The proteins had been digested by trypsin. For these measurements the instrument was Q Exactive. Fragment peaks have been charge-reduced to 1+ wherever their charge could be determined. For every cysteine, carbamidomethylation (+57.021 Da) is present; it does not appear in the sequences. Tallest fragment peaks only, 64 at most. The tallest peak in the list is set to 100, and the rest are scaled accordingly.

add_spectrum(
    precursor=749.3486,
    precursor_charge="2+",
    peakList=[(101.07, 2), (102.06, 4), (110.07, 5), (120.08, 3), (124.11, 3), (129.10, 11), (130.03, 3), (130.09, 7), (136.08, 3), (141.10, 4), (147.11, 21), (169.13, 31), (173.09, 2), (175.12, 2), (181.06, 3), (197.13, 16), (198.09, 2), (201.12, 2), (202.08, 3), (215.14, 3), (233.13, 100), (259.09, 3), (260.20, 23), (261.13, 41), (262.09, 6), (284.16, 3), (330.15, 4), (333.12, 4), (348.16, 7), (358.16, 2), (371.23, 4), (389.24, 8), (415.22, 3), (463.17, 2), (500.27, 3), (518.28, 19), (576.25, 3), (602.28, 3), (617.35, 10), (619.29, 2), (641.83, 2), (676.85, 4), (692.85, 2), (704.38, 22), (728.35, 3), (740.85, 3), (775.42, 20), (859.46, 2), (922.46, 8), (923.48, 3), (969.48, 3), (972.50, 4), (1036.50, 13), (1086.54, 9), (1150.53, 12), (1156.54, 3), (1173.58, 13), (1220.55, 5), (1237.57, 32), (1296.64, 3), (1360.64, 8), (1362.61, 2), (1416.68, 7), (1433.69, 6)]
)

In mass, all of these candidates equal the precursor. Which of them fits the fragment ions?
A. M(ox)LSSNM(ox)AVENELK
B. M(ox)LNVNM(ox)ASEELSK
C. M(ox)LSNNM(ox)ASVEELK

C - M(ox)LSNNM(ox)ASVEELK. Matched b and y fragment ions: 8 for A, 4 for B and 15 for C.

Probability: 99%
Peak assignments: [(102.06, "imm E"), (129.10, "y1-H2O"), (130.09, "y1-NH3"), (147.11, "y1"), (197.13, "b2-CH4SO"), (201.12, "internal LS"), (202.08, "internal SN"), (233.13, "a2"), (259.09, "internal EE"), (260.20, "y2"), (261.13, "b2"), (262.09, "internal NM(ox)"), (284.16, "b3-CH4SO"), (330.15, "b3-H2O"), (333.12, "internal NM(ox)A"), (348.16, "b3"), (358.16, "internal VEE"), (371.23, "y3-H2O"), (389.24, "y3"), (500.27, "y4-H2O"), (518.28, "y4"), (576.25, "b5"), (617.35, "y5"), (619.29, "y11++"), (704.38, "y6"), (775.42, "y7"), (922.46, "y8"), (972.50, "y9-CH4SO"), (1036.50, "y9"), (1086.54, "y10-CH4SO"), (1150.53, "y10"), (1173.58, "y11-CH4SO"), (1220.55, "y11-NH3"), (1237.57, "y11")]